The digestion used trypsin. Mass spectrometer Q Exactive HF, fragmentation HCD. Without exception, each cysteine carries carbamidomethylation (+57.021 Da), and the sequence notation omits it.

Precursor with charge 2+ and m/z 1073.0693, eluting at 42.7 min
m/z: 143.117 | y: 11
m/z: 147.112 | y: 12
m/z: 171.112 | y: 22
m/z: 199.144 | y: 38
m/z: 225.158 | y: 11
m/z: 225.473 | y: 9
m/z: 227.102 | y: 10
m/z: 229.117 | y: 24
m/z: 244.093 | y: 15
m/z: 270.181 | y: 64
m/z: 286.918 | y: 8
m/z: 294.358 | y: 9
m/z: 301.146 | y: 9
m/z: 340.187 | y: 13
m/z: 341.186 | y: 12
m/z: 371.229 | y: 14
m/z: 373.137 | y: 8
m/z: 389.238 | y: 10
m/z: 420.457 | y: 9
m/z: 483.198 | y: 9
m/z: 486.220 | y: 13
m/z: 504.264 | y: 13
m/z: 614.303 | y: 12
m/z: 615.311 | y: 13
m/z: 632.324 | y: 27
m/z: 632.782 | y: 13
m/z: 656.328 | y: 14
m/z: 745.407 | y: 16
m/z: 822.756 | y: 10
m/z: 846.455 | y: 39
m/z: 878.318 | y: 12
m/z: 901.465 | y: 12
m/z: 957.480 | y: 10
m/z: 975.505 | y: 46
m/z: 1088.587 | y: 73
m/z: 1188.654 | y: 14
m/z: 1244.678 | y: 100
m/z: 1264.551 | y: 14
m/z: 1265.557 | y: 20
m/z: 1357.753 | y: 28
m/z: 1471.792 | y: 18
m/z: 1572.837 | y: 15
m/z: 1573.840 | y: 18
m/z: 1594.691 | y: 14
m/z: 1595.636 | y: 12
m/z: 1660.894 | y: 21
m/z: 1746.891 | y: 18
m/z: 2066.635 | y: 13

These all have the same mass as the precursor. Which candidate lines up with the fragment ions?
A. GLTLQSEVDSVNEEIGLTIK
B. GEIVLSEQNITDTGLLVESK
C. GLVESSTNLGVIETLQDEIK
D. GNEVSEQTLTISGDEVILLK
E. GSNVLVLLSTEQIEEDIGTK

C, that is, GLVESSTNLGVIETLQDEIK.

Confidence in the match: confident
Peak labels: [(143.117, "a(2)"), (147.112, "y(1)"), (171.112, "b(2)"), (229.117, "VE internal"), (244.093, "QD internal"), (270.181, "b(3)"), (371.229, "y(3)-H2O"), (373.137, "QDE internal"), (389.238, "y(3)"), (486.220, "LQDE internal"), (504.264, "y(4)"), (614.303, "y(5)-H2O"), (632.324, "y(5)"), (656.328, "b(7)-H2O"), (745.407, "y(6)"), (846.455, "y(7)"), (901.465, "b(9)"), (957.480, "y(8)-H2O"), (975.505, "y(8)"), (1088.587, "y(9)"), (1244.678, "y(11)"), (1357.753, "y(12)"), (1471.792, "y(13)"), (1572.837, "y(14)"), (1573.840, "y(14) iso1"), (1746.891, "y(16)")]